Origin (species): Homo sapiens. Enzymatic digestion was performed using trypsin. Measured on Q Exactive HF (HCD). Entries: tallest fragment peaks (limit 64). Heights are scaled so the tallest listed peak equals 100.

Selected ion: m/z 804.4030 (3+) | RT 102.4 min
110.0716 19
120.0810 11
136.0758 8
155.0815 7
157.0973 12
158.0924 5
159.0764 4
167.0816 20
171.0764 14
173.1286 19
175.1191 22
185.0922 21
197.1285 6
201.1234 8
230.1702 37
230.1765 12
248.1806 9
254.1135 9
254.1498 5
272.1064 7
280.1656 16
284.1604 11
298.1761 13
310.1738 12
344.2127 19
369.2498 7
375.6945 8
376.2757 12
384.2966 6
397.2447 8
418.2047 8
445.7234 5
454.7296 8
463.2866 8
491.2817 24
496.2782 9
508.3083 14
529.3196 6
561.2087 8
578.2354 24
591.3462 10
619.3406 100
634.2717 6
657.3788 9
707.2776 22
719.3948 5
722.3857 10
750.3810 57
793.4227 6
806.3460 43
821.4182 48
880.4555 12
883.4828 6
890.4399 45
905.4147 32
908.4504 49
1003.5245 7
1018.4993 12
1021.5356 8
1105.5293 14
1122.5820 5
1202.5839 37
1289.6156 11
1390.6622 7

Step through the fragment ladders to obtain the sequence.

The precursor sits at m/z 804.4030 with charge 3+, so the neutral mass is 2410.187 Da.

Here is the y series, read from the C-terminus and starting from water plus a proton (19.018):
y1 175.1191: +156.1013 = R
y? 418.2047: +243.0856 = a gap that fits D + Q, or E + N, or G + W (order open)
y? 578.2354: +160.0307 = C(+57.02)
y? 707.2776: +129.0422 = E
y? 806.3460: +99.0684 = V
y? 905.4147: +99.0687 = V
y? 1018.4993: +113.0846 = L/I
y? 1105.5293: +87.0300 = S
y? 1202.5839: +97.0546 = P
y? 1289.6156: +87.0317 = S
y? 1390.6622: +101.0466 = T
From the last y ion to the whole peptide (MH+): 1020.53 = a gap, left open

b series | from N-terminus | start H+ (1.007):
b1 344.2127: +343.2054 = N with the terminal +229.16
b2 491.2817: +147.0690 = F
b3 619.3406: +128.0589 = Q
b4 750.3810: +131.0404 = M
b5 821.4182: +71.0372 = A
b6 908.4504: +87.0322 = S
b7 1021.5356: +113.0852 = L/I
b8 1122.5820: +101.0464 = T

That gives (tmt)-NFQMASLTSPSLVVEC(cam)<243.0856>R; these steps do not settle the rest. Mass does not tell L from I, so L stands for either.

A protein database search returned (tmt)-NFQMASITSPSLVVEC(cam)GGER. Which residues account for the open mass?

GGE accounts for the 243.0856 gap (calc. 243.086).
Total: 2410.182 Da calculated, 2410.187 Da from the precursor.

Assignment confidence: 0.99
Ions assigned: 120.0810 (imm(F)) | 157.0973 (int(SP-CO)) | 158.0924 (y1-NH3) | 159.0764 (int(AS)) | 167.0816 (int(SP-H2O)) | 173.1286 (int(SI-CO)) | 175.1191 (y1) | 185.0922 (int(SP)) | 201.1234 (int(SI)) | 230.1702 (tag ion) | 280.1656 (int(PSL-H2O)) | 298.1761 (int(PSL)) | 344.2127 (b1) | 397.2447 (int(PSLV)) | 418.2047 (y4) | 463.2866 (a2) | 491.2817 (b2) | 561.2087 (y5-NH3) | 578.2354 (y5) | 591.3462 (a3) | 619.3406 (b3) | 707.2776 (y6) | 722.3857 (a4) | 750.3810 (b4) | 793.4227 (a5) | 806.3460 (y7) | 821.4182 (b5) | 880.4555 (a6) | 890.4399 (b6-H2O) | 905.4147 (y8) | 908.4504 (b6) | 1003.5245 (b7-H2O) | 1018.4993 (y9) | 1021.5356 (b7) | 1105.5293 (y10) | 1122.5820 (b8) | 1202.5839 (y11) | 1289.6156 (y12) | 1390.6622 (y13)